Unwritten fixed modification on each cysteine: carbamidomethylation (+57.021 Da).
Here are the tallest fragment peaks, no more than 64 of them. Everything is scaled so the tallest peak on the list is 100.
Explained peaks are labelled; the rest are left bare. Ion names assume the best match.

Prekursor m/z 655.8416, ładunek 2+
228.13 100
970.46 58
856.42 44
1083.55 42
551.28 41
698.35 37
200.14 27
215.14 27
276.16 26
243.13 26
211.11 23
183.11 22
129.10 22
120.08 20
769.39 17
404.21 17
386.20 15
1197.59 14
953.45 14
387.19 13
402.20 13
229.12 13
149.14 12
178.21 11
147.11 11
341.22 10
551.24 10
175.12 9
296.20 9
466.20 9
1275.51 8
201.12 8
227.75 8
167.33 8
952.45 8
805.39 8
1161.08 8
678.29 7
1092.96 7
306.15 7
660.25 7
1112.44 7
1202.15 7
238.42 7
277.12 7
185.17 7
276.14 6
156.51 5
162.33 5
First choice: no reliable match
Precursor neutral mass: 1309.669 Da

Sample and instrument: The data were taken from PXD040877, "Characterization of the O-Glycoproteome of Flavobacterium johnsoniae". The biological source of the sample is Flavobacterium johnsoniae UW101. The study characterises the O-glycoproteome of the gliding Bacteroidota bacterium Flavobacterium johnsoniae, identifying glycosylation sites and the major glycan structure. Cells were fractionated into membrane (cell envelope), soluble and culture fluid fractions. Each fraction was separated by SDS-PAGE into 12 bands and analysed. Recorded for this sample: strain: UW101; extract: SDS-PAGE gel bands, trypsin digest. Cleaved with trypsin. The spectra were recorded on Orbitrap Fusion Lumos.